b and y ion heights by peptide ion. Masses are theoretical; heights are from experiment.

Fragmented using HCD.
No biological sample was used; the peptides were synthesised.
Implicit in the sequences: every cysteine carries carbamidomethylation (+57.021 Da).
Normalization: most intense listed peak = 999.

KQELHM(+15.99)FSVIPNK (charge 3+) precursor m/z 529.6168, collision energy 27
mz 358.208 intensity 999 (y3)
mz 392.195 intensity 470 (b6++)
mz 558.779 intensity 460 (b9++)
mz 615.321 intensity 410 (b10++)
mz 318.677 intensity 310 (b5++)
mz 544.781 intensity 290 (y9++)
mz 657.393 intensity 290 (y6)
mz 509.245 intensity 270 (b8++)
mz 636.346 intensity 260 (b5)
mz 601.324 intensity 240 (y10++)
mz 729.874 intensity 240 (y12++)
mz 804.461 intensity 230 (y7)
mz 465.729 intensity 200 (b7++)
mz 476.252 intensity 180 (y8++)
mz 147.113 intensity 170 (y1)
mz 471.293 intensity 170 (y4)
mz 570.361 intensity 140 (y5)
mz 665.845 intensity 140 (y11++)
mz 720.869 intensity 140 (b12++)
mz 261.156 intensity 100 (y2)
mz 499.287 intensity 80 (b4)
mz 951.497 intensity 80 (y8)
mz 386.203 intensity 60 (b3)
mz 1116.551 intensity 50 (b9)
mz 1229.635 intensity 50 (b10)
mz 257.161 intensity 20 (b2)
mz 663.847 intensity 20 (b11++)
mz 783.382 intensity 20 (b6)
mz 1017.482 intensity 10 (b8)
mz 1088.556 intensity 10 (y9)

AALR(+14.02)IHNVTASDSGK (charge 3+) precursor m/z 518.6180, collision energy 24
mz 395.738 intensity 999 (b7++)
mz 665.310 intensity 919 (y7)
mz 445.272 intensity 879 (b8++)
mz 632.344 intensity 440 (b12++)
mz 291.166 intensity 290 (y3)
mz 564.262 intensity 230 (y6)
mz 338.716 intensity 220 (b6++)
mz 495.796 intensity 200 (b9++)
mz 764.378 intensity 200 (y8)
mz 676.425 intensity 180 (b6)
mz 706.386 intensity 140 (y13++)
mz 878.421 intensity 140 (y9)
mz 493.225 intensity 80 (y5)
mz 531.314 intensity 80 (b10++)
mz 704.371 intensity 60 (b14++)
mz 508.244 intensity 50 (y10++)
mz 147.113 intensity 40 (y1)
mz 539.366 intensity 40 (b5)
mz 741.905 intensity 40 (y14++)
mz 790.468 intensity 40 (b7)
mz 439.714 intensity 30 (y9++)
mz 649.844 intensity 30 (y12++)
mz 675.860 intensity 30 (b13++)
mz 204.134 intensity 20 (y2)
mz 889.537 intensity 20 (b8)
mz 143.081 intensity 10 (b2)
mz 406.193 intensity 10 (y4)
mz 574.830 intensity 10 (b11++)

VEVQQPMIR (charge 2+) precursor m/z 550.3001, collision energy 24
mz 229.118 intensity 999 (b2)
mz 516.296 intensity 963 (y4)
mz 871.482 intensity 867 (y7)
mz 772.413 intensity 770 (y6)
mz 644.355 intensity 674 (y5)
mz 436.245 intensity 481 (y7++)
mz 328.187 intensity 253 (b3)
mz 584.304 intensity 205 (b5)
mz 456.245 intensity 132 (b4)
mz 175.119 intensity 108 (y1)
mz 1000.524 intensity 108 (y8)
mz 386.710 intensity 96 (y6++)
mz 500.766 intensity 72 (y8++)
mz 288.203 intensity 36 (y2)
mz 925.481 intensity 36 (b8)
mz 419.243 intensity 12 (y3)

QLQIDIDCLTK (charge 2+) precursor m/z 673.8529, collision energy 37
mz 864.413 intensity 999 (y7)
mz 521.275 intensity 942 (y4)
mz 248.160 intensity 754 (y2)
mz 636.302 intensity 754 (y5)
mz 242.150 intensity 716 (b2)
mz 749.386 intensity 547 (y6)
mz 977.497 intensity 509 (y8)
mz 370.208 intensity 396 (b3)
mz 147.113 intensity 377 (y1)
mz 361.245 intensity 339 (y3)
mz 1105.556 intensity 170 (y9)
mz 1218.640 intensity 38 (y10)

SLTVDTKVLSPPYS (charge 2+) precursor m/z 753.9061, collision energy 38
mz 463.219 intensity 999 (y4)
mz 201.123 intensity 380 (b2)
mz 366.166 intensity 350 (y3)
mz 302.171 intensity 190 (b3)
mz 269.113 intensity 110 (y2)
mz 844.477 intensity 90 (b8)
mz 516.266 intensity 30 (b5)
mz 550.251 intensity 30 (y5)
mz 617.314 intensity 30 (b6)
mz 401.239 intensity 20 (b4)
mz 745.409 intensity 20 (b7)
mz 957.562 intensity 20 (b9)
mz 1044.594 intensity 20 (b10)

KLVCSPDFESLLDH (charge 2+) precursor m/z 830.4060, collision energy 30
mz 156.077 intensity 999 (y1)
mz 271.104 intensity 761 (y2)
mz 1072.495 intensity 523 (y9)
mz 341.255 intensity 380 (b3)
mz 1159.527 intensity 380 (y10)
mz 384.188 intensity 333 (y3)
mz 1319.557 intensity 333 (y11)
mz 584.304 intensity 238 (y5)
mz 588.317 intensity 238 (b5)
mz 1418.626 intensity 238 (y12)
mz 242.186 intensity 190 (b2)
mz 860.415 intensity 190 (y7)
mz 501.285 intensity 143 (b4)
mz 800.397 intensity 143 (b7)
mz 1276.624 intensity 143 (b11)
mz 1389.708 intensity 143 (b12)
mz 1504.735 intensity 143 (b13)
mz 497.272 intensity 95 (y4)
mz 713.346 intensity 95 (y6)
mz 1076.508 intensity 95 (b9)
mz 1163.540 intensity 95 (b10)
mz 536.751 intensity 48 (y9++)
mz 582.274 intensity 48 (b10++)
mz 947.466 intensity 48 (b8)

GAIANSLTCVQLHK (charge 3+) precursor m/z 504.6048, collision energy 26
mz 635.832 intensity 999 (y11++)
mz 600.314 intensity 559 (y10++)
mz 692.374 intensity 330 (y12++)
mz 885.461 intensity 290 (y7)
mz 543.292 intensity 220 (y9++)
mz 242.150 intensity 170 (b3)
mz 784.413 intensity 160 (y6)
mz 998.545 intensity 80 (y8)
mz 129.066 intensity 70 (b2)
mz 147.113 intensity 70 (y1)
mz 499.776 intensity 70 (y8++)
mz 443.234 intensity 60 (y7++)
mz 284.172 intensity 50 (y2)
mz 525.314 intensity 50 (y4)
mz 1085.577 intensity 50 (y9)
mz 313.187 intensity 40 (b4)
mz 397.256 intensity 40 (y3)
mz 624.383 intensity 40 (y5)
mz 683.351 intensity 20 (b13++)

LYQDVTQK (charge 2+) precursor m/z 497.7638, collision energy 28
mz 718.373 intensity 999 (y6)
mz 881.436 intensity 410 (y7)
mz 590.314 intensity 320 (y5)
mz 277.155 intensity 200 (b2)
mz 376.219 intensity 160 (y3)
mz 441.222 intensity 120 (y7++)
mz 147.113 intensity 110 (y1)
mz 475.287 intensity 110 (y4)
mz 275.171 intensity 50 (y2)
mz 359.690 intensity 40 (y6++)
mz 405.213 intensity 20 (b3)
mz 520.240 intensity 20 (b4)

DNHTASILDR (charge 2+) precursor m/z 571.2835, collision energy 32
mz 775.431 intensity 999 (y7)
mz 674.383 intensity 769 (y6)
mz 456.749 intensity 470 (y8++)
mz 175.119 intensity 390 (y1)
mz 603.346 intensity 310 (y5)
mz 367.136 intensity 290 (b3)
mz 468.184 intensity 140 (b4)
mz 513.770 intensity 100 (y9++)
mz 912.490 intensity 100 (y8)
mz 516.314 intensity 80 (y4)
mz 403.230 intensity 70 (y3)
mz 290.146 intensity 40 (y2)
mz 230.077 intensity 30 (b2)
mz 539.221 intensity 30 (b5)
mz 626.253 intensity 20 (b6)
mz 967.448 intensity 20 (b9)
mz 739.337 intensity 10 (b7)
mz 852.421 intensity 10 (b8)